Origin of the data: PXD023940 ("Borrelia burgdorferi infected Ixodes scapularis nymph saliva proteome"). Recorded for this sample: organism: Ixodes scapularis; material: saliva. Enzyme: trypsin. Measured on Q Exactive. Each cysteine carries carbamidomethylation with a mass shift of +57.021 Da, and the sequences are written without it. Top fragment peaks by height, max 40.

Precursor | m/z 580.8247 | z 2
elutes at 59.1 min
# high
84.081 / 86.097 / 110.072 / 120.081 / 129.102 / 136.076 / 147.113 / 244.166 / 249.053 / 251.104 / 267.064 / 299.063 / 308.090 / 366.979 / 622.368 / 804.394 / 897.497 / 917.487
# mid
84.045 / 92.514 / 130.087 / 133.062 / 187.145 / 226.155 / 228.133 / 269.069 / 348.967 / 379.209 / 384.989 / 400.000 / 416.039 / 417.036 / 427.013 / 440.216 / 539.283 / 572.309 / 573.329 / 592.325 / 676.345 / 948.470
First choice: (-17.03)-QTINVHQIPK
Confidence: very strong
Chemical formula: C52H85N15O15
Theoretical neutral mass: 1159.6350 Da
Error: -0.1 ppm
Cleavages seen: 6 of 9
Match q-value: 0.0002
Protein: Chitin-binding type-2 domain-containing protein (IscW_ISCW000112, B7P7F2)
Protein positions: 2-11
Neutral mass: 1159.635 Da
Peak labels: 84.045: a1 | 84.081: imm(K-NH3) | 86.097: imm(L/I) | 110.072: imm(H) | 129.102: y1-H2O | 130.087: y1-NH3 | 147.113: y1 | 226.155: y2-H2O | 228.133: internal IN | 244.166: y2 | 379.209: internal HQI | 440.216: b4 | 539.283: b5 | 572.309: parent-NH3^2 | 622.368: y5 | 676.345: b6 | 804.394: b7 | 917.487: b8